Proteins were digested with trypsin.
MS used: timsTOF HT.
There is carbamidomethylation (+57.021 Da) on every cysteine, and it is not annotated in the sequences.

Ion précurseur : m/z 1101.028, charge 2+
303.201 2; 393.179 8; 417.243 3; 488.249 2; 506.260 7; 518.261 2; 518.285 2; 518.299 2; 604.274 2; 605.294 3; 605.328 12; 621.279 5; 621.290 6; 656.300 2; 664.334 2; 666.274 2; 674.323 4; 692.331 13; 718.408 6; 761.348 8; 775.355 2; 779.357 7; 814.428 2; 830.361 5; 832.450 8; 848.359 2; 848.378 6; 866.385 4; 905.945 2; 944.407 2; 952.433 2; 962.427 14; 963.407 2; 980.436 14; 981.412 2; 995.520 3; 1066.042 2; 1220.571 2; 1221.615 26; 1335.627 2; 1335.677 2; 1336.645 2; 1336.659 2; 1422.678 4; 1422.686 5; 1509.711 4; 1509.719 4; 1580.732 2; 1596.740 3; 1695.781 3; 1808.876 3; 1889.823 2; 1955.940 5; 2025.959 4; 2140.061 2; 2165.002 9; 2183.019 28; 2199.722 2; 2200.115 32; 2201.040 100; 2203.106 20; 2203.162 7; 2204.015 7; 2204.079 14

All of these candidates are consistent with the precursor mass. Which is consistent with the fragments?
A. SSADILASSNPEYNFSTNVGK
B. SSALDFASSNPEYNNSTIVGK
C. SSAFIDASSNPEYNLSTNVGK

Answer: C

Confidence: firm, 99%
Peak assignments:
303.201  y3
393.179  b4
417.243  y4
488.249  b5-H2O
506.260  b5
518.299  y5
605.328  y6
621.290  b6
664.334  a7
674.323  b7-H2O
692.331  b7
718.408  y7
761.348  b8-H2O
779.357  b8
814.428  y8-H2O
832.450  y8
848.378  y16++
866.385  b9
952.433  a10
962.427  b10-H2O
963.407  b10-NH3
980.436  b10
995.520  y9
1221.615  y11
1335.677  y12
1422.686  y13
1509.719  y14
1580.732  y15
1596.740  b15
1695.781  y16
1808.876  y17
1955.940  y18
2201.040  parent